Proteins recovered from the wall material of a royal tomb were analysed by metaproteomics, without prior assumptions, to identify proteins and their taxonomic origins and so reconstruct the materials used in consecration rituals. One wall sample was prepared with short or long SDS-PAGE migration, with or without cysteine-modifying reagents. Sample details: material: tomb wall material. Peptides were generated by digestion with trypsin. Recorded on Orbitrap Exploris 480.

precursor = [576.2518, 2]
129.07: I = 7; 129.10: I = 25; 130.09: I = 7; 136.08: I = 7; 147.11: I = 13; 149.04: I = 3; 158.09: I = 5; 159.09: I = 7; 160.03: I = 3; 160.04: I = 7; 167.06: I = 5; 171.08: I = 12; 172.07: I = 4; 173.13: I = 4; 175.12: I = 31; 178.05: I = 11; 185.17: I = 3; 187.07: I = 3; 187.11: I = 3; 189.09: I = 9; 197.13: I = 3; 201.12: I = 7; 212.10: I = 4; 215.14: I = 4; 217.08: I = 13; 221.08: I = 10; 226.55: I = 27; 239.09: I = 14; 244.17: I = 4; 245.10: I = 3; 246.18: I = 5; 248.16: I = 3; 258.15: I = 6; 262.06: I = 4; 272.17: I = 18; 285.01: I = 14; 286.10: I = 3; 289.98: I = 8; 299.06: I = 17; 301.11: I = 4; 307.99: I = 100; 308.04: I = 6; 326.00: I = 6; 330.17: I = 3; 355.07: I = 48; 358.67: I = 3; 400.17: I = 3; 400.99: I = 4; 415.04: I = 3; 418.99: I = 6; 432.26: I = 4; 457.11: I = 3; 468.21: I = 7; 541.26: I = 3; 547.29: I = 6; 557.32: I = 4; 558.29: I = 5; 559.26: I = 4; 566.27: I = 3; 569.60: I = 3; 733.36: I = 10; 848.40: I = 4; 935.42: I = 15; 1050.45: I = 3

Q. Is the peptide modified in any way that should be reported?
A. No.

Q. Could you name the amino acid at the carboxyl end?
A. K, that is, lysine.

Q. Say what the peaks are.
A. 147.11 -> y1; 432.26 -> y3; 547.29 -> y4; 733.36 -> y5; 848.40 -> y6; 935.42 -> y7; 468.21 -> y7++; 1050.45 -> y8; 217.08 -> b2; 129.10 -> y1-H2O; 130.09 -> y1-NH3; 258.15 -> y2-H2O; 358.67 -> y5-NH3++; 286.10 -> b3-H2O; 189.09 -> a2; 159.09 -> imm(W)

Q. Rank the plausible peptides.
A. TDSDWDREK
Assignment confidence: confident, 99%
Next best: none

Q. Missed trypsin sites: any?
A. 1, on the C-terminal side of R7.

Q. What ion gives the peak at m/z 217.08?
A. The annotation at m/z 217.08 is b2, which stands for the first 2 residues (TD), charge 1+.

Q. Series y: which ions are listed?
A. y1, y3, y4, y5, y6, y7 and y8.

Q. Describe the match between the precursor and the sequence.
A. 0.0 ppm, based on a calculated m/z of 576.2518.